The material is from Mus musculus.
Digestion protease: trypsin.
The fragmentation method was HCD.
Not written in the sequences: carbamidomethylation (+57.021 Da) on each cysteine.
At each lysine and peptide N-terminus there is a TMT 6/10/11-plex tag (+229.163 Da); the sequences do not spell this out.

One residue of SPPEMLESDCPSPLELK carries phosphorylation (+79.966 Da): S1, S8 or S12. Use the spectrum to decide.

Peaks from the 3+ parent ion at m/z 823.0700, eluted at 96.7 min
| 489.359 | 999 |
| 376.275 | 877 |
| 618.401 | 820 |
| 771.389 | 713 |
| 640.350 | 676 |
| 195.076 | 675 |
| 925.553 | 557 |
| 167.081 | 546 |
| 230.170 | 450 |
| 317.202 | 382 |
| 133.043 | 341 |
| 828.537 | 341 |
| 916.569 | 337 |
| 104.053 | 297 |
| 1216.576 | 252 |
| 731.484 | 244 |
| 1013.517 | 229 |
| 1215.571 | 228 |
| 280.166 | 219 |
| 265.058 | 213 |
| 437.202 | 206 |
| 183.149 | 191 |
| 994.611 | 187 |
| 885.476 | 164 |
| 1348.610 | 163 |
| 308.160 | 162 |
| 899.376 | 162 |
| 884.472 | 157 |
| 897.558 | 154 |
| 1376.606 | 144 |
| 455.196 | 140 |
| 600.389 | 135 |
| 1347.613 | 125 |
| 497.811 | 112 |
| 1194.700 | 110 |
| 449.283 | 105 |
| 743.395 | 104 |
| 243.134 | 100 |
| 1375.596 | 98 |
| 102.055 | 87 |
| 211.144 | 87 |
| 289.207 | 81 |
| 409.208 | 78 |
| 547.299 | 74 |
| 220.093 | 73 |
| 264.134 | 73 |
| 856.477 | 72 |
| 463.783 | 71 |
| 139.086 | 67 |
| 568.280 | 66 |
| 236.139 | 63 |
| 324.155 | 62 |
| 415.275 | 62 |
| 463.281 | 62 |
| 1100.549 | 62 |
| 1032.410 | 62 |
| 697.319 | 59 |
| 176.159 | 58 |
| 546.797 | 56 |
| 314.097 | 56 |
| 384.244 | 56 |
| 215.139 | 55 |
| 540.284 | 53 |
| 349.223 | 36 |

Supporting ion data: b(8) at 1100.549, b(9) at 1215.571 and b(10) at 1375.596. Fit: S12, not S8. Placement on S12 fits b(1) at 317.202, b(4) at 640.350 and b(5) at 771.389; placement on S1 does not. Site: S12. Peptide: SPPEMLESDCPS[Phospho]PLELK.

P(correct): 99%
Fragment assignments: {"E immonium": 102.055, "M immonium": 104.053, "C(cam) immonium": 133.043, "internal PL-CO": 183.149, "internal PL": 211.144, "internal LE-CO": 215.139, "whole tag": 230.170, "internal LE": 243.134, "internal PS[Phospho]": 265.058, "a(1)": 289.207, "b(1)": 317.202, "internal PPE": 324.155, "y(1)": 376.275, "y(6)-H3PO4(2+)": 449.283, "internal PPEM": 455.196, "y(2)": 489.359, "y(7)-H3PO4(2+)": 497.811, "y(7)(2+)": 546.797, "y(7)(2+)+i": 547.299, "internal PPEML": 568.280, "y(3)-H2O": 600.389, "y(3)": 618.401, "b(4)": 640.350, "internal PPEMLE": 697.319, "y(4)": 731.484, "a(5)": 743.395, "b(5)": 771.389, "y(5)": 828.537, "a(6)": 856.477, "b(6)": 884.472, "b(6)+i": 885.476, "y(6)-H3PO4": 897.558, "y(7)-H3PO4": 994.611, "b(7)": 1013.517, "b(8)": 1100.549, "b(9)": 1215.571, "b(9)+i": 1216.576, "a(10)": 1347.613, "a(10)+i": 1348.610, "b(10)": 1375.596, "b(10)+i": 1376.606}